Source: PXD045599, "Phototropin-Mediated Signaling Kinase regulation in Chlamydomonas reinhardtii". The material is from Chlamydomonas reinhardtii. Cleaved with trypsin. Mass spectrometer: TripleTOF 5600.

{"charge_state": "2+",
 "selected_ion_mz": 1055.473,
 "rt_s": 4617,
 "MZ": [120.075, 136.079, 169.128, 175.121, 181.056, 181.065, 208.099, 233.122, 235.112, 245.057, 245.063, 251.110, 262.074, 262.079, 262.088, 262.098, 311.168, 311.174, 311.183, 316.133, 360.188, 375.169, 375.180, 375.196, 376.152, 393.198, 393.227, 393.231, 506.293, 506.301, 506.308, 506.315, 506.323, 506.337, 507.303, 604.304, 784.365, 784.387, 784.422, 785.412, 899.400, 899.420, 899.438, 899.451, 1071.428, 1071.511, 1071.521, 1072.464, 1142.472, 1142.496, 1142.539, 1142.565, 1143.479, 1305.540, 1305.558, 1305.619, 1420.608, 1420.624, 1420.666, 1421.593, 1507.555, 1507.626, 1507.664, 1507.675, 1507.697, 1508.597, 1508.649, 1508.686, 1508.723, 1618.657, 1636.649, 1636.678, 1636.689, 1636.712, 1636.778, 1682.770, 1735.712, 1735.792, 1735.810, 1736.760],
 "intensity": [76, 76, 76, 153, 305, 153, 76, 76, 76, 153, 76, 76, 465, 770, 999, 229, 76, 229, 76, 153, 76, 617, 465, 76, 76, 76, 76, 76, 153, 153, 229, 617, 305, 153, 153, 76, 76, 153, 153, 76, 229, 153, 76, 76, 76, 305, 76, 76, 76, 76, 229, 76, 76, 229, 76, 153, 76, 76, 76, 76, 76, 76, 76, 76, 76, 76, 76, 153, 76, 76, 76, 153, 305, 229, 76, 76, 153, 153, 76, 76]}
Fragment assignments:
175.121: y1
245.057: b2-NH3
262.088: b2
311.168: b3-CH4SO
375.169: b3
393.227: y3
506.308: y4
604.304: y5-NH3
784.387: y6
899.420: y7
1142.496: y10
1305.558: y11
1420.608: y12
1507.626: y13
1618.657: y14-H2O
1636.678: y14
1735.712: y15
Call: NM[Oxidation]LVESDYAGDDYDLFAR [99%]
Modified residues: oxidation on M2; Formula: C91H132N22O34S; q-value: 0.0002; Protein match: Large ribosomal subunit protein uL4 C-terminal domain-containing protein (CHLRE_09g397697v5, A8J0I0); Residues the ladder does not order: N1-M2, A9-D11, Y13-D14, F16-A17